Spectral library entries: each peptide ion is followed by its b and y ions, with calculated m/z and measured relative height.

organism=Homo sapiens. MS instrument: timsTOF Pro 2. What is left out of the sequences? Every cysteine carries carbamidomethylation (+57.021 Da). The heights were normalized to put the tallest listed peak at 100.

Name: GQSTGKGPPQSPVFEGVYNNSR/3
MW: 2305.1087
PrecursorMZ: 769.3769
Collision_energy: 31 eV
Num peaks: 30
469.738 74 b10 2+
490.237 9 y4
513.254 42 b11 2+
559.283 19 b6
611.315 75 b13 2+
616.305 50 b7
641.315 39 y11 2+
653.300 65 y5
684.831 48 y12 2+
684.849 63 b14 2+
713.358 40 b8
749.370 38 b15 2+
752.369 60 y6
809.390 33 y7
810.410 9 b9
827.415 45 b17 2+
845.913 23 y15 2+
874.424 39 y16 2+
938.433 71 y8
938.469 30 b10
938.471 50 y17 2+
966.982 37 y18 2+
1017.506 12 y19 2+
1025.501 8 b11
1061.022 100 y20 2+
1085.501 36 y9
1221.622 28 b13
1281.622 34 y11
1368.654 49 y12
1497.733 12 b15

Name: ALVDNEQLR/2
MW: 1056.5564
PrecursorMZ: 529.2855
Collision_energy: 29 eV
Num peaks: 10
288.203 19 y2
399.224 21 b4
416.262 26 y3
545.304 21 y4
642.309 17 b6
659.347 38 y5
774.374 100 y6
873.442 8 y7
883.452 19 b8
986.527 13 y8

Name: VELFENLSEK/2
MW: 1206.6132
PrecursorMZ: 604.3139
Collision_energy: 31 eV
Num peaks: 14
229.118 66 b2
276.155 27 y2
342.202 51 b3
363.187 88 y3
476.271 45 y4
590.314 71 y5
618.313 42 b5
719.357 98 y6
732.356 35 b6
866.425 100 y7
932.472 44 b8
979.509 70 y8
1061.515 44 b9
1108.552 66 y9

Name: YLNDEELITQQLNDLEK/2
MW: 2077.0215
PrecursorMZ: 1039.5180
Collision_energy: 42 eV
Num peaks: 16
277.155 43 b2
504.266 43 y4
618.309 46 y5
635.267 39 b5
731.393 39 y6
764.310 67 b6
859.452 10 y7
877.394 87 b7
987.511 66 y8
990.478 40 b8
1088.558 62 y9
1091.526 56 b9
1201.642 100 y10
1219.584 10 b10
1314.726 35 y11
1347.643 23 b11

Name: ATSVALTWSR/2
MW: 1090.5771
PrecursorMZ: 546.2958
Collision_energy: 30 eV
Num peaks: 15
260.124 1 b3
262.151 5 y2
359.193 12 b4
430.230 6 b5
448.230 21 y3
543.314 9 b6
549.278 34 y4
644.361 9 b7
662.362 47 y5
733.399 100 y6
830.441 5 b8
832.468 15 y7
917.473 3 b9
919.500 40 y8
1020.547 3 y9

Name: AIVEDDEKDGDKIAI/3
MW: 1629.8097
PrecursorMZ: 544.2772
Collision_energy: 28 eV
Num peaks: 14
316.223 22 y3
444.318 42 y4
559.345 5 y5
609.796 29 y11 2+
616.366 25 y6
643.293 30 b6
658.304 100 b12 2+
674.317 69 y12 2+
714.846 27 b13 2+
723.852 71 y13 2+
731.393 22 y7
780.394 24 y14 2+
859.488 23 y8
1218.585 26 y11

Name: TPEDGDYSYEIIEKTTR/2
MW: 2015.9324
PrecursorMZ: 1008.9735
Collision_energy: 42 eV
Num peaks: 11
443.177 85 b4
505.309 69 y4
615.226 100 b6
634.352 47 y5
860.520 22 y7
865.321 32 b8
989.563 29 y8
1028.384 11 b9
1152.626 49 y9
1239.658 28 y10
1402.721 21 y11

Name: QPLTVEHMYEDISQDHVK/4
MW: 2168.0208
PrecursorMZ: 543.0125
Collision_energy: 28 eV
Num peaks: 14
357.182 100 y6 2+
383.240 29 y3
403.214 39 b7 2+
413.725 88 y7 2+
498.267 27 y4
617.291 37 y10 2+
626.326 26 y5
672.300 32 b11 2+
713.358 82 y6
805.420 25 b7
826.442 12 y7
1070.511 6 y9
1233.575 28 y10
1343.594 35 b11

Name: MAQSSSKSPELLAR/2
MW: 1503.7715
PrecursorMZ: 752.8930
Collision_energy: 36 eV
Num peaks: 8
331.143 59 b3
472.324 81 y4
698.420 29 y6
720.334 38 b7
785.452 100 y7
807.367 87 b8
1000.579 16 y9
1174.643 36 y11

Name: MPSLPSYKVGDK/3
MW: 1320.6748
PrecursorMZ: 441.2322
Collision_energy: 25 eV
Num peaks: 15
319.161 39 y3
418.230 58 y4
429.217 40 b4
447.240 59 y8 2+
503.782 58 y9 2+
526.269 15 b5
530.778 46 b10 2+
546.325 41 y5
595.824 100 y11 2+
613.301 39 b6
796.420 28 y7
893.473 76 y8
904.460 27 b8
1006.557 33 y9
1093.589 7 y10

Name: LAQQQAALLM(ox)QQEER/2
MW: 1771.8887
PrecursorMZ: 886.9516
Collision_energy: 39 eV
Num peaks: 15
433.204 100 y3
441.246 30 b4
561.263 56 y4
569.304 51 b5
640.341 99 b6
689.321 58 y5
711.378 91 b7
824.462 71 b8
836.357 30 y6
937.547 60 b9
949.441 13 y7
1062.525 31 y8
1133.562 17 y9
1204.599 39 y10
1332.658 64 y11

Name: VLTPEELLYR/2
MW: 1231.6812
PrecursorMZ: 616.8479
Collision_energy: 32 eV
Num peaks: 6
314.207 64 b3
451.266 51 y3
693.393 43 y5
822.436 31 y6
919.488 100 y7
1020.536 52 y8

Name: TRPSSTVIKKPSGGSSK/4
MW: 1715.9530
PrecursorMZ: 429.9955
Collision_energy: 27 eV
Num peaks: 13
421.740 100 b8 2+
435.220 60 y5
438.251 21 y9 2+
442.241 44 b4
522.252 55 y6
529.273 56 b5
619.305 66 y7
630.321 52 b6
638.367 8 y13 2+
729.389 30 b7
730.409 44 y15 2+
742.415 44 b15 2+
747.400 56 y8